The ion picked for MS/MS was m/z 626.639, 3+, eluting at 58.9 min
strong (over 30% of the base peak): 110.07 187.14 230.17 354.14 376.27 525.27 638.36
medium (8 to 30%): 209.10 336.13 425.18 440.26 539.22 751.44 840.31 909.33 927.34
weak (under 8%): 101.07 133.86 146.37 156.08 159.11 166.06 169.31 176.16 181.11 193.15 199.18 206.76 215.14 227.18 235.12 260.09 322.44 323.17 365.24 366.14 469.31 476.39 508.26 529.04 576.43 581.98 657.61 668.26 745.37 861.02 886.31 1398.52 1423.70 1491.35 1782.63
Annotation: y1 at 376.27 | y2 at 525.27 | y3 at 638.36 | y4 at 751.44 | b3 at 354.14 | b4 at 425.18 | b5 at 539.22 | b6 at 668.26 | b8 at 840.31 | b9 at 927.34 | b3-H2O at 336.13 | b9-H2O at 909.33 | int(HA-CO) at 181.11 | int(TL-CO) at 187.14 | int(LL-CO) at 199.18 | int(HA) at 209.10 | int(TL) at 215.14 | int(LL) at 227.18 | int(GDS) at 260.09 | Imm-H at 110.07 | tag ion at 230.17
Peptide candidates:
- SEHANEGDSVTLLC(mmts)K(tmt): 99%
Chemical formula: C74[13C]4H129N20[15N]O28S2
Calculated mass: 1876.8862 Da
Observed mass: 1876.895 Da
Residues the ladder does not order: S1-H3, G7-D8, V10-T11

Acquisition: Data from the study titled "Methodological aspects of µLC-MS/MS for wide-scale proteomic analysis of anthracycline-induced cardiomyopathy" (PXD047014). Organism of origin: Oryctolagus cuniculus. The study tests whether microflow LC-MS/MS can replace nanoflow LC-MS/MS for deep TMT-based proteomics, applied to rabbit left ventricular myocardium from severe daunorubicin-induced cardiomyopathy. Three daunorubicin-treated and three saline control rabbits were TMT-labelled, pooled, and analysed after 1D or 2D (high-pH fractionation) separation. The proteins underwent trypsin digestion. Acquisition: HCD on Q Exactive.